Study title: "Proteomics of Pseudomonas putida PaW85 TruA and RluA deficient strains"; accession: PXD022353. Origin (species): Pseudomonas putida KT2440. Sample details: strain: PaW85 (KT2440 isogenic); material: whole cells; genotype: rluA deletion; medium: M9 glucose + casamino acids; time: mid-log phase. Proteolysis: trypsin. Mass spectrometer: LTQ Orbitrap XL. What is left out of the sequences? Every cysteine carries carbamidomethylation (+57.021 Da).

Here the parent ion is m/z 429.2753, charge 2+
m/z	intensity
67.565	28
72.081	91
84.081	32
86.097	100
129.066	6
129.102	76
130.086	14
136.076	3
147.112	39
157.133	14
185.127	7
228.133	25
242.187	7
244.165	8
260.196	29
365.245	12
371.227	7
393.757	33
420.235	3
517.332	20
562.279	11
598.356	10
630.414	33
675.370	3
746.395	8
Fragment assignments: y1 at 147.112, y2 at 260.196, y4 at 517.332, y5 at 630.414, y6^2 at 365.245, y7^2 at 393.757, b2 at 129.066, b3 at 228.133, b6 at 598.356, y1-18 at 129.102, y1-17 at 130.086, y2-18 at 242.187, y3-18 at 371.227, Imm-V at 72.081, Imm-K-17 at 84.081, Imm-L/I at 86.097
Matches:
1. AGVIKELK (0.99)
PTMs: none | Chemical formula: C39H72N10O11 | Explained intensity: 86% | Backbone bonds with an ion: 6 of 7 | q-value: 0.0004 | Protein: Acetyltransferase component of pyruvate dehydrogenase complex (aceF, Q88QZ6) | Protein positions: 51-58 | Residues the ladder does not order: K5-E6